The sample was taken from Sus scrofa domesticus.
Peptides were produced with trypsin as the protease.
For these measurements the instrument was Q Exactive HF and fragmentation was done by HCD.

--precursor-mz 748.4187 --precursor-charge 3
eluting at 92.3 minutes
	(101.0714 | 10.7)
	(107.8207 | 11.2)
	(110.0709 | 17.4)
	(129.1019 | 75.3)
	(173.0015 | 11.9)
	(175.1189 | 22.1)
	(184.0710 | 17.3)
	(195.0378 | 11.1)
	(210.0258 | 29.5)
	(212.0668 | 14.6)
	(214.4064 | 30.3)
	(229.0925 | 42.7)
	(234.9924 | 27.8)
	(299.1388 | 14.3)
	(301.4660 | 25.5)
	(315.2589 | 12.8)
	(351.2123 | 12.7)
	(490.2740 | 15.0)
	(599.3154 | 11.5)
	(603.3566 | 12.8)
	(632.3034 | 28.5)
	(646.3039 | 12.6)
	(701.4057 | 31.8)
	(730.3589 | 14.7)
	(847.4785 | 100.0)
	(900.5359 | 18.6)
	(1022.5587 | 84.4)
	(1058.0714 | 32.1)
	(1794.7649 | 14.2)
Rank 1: KAPPRPGPVPEAAQPFLFAPR (0.90)
Calculated mass: 2242.2375 Da
Precursor mass error: -1.4 ppm
Share of listed intensity explained: 40%
Bond coverage: 7 of 20
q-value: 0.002
Precursor neutral mass: 2242.234 Da
Order taken from the database: P3-V9, P10-Q14, P15-F16, F18-P20
Assigned peaks: y7+ 847.48 | y19++ 1022.56 | y20++ 1058.07 | y1+ 175.12 | b9+ 900.54 | y4+ 490.27 | y5+ 603.36 | internal PPR 351.21 | Q immonium 101.07